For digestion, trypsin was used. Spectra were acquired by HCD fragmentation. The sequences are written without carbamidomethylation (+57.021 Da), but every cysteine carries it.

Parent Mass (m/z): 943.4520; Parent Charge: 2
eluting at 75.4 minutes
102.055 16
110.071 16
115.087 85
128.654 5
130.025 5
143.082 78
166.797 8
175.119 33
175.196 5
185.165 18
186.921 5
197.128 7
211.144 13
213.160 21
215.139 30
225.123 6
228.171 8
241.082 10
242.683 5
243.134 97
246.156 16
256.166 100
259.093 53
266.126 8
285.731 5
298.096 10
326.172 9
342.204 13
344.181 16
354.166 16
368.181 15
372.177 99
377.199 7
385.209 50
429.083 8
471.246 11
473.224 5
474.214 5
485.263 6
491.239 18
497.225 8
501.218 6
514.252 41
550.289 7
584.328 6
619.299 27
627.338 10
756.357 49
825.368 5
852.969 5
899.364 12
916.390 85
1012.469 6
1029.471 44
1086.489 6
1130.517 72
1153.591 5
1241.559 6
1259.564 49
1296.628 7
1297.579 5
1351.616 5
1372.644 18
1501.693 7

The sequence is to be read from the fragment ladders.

For the precursor at m/z 943.4520 in charge state 2+, the neutral mass is 1884.889 Da.

For the y series, read from the C-terminus and start from water plus a proton (19.018):
y1 175.119: +156.101 = R
y2 246.156: +71.037 = A
y3 377.199: +131.043 = M
y4 491.239: +114.040 = N
y5 619.299: +128.060 = Q
y6 756.357: +137.058 = H
y7 916.390: +160.033 = C(+57.02)
y8 1029.471: +113.081 = L/I
y10 1259.564: +230.093 = tentatively E + T, or M + V, order unknown
y11 1372.644: +113.080 = L/I
y12 1501.693: +129.049 = E
Difference between MH+ and the last y ion: 384.20 = an unread stretch

Series: b; read from: N-terminus; start: a proton (1.007):
b? 143.082: +142.075 = possibly A + A
b? 256.166: +113.084 = L/I
b? 385.209: +129.043 = E
b? 514.252: +129.043 = E
b? 627.338: +113.086 = L/I

Putting the steps together: [142.075]LEEL[230.093]LCHQNMAR. This is not a full sequence. Leu and Ile weigh the same, so both are written L.

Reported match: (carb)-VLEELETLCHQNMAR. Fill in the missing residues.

- (carb)-V: calculated 142.074, observed 142.075
- ET: calculated 230.090, observed 230.093
Peptide mass: 1884.882 Da (calculated).

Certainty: 0.99
Labelled peaks:
m/z 102.055: imm. E
m/z 110.071: imm. H
m/z 115.087: a1
m/z 143.082: b1
m/z 175.119: y1
m/z 197.128: internal TL-H2O
m/z 215.139: internal TL
m/z 225.123: internal LE-H2O
m/z 228.171: a2
m/z 241.082: internal EE-H2O
m/z 243.134: internal LE
m/z 246.156: y2
m/z 256.166: b2
m/z 259.093: internal EE
m/z 266.126: internal HQ
m/z 298.096: internal CH
m/z 326.172: internal LET-H2O
m/z 344.181: internal LET
m/z 354.166: internal LEE-H2O
m/z 372.177: internal LEE
m/z 377.199: y3
m/z 385.209: b3
m/z 473.224: internal ELET
m/z 474.214: y4-NH3
m/z 485.263: internal LEEL
m/z 491.239: y4
m/z 501.218: internal EELE
m/z 514.252: b4
m/z 619.299: y5
m/z 627.338: b5
m/z 756.357: y6
m/z 899.364: y7-NH3
m/z 916.390: y7
m/z 1029.471: y8
m/z 1241.559: y10-H2O
m/z 1259.564: y10
m/z 1372.644: y11
m/z 1501.693: y12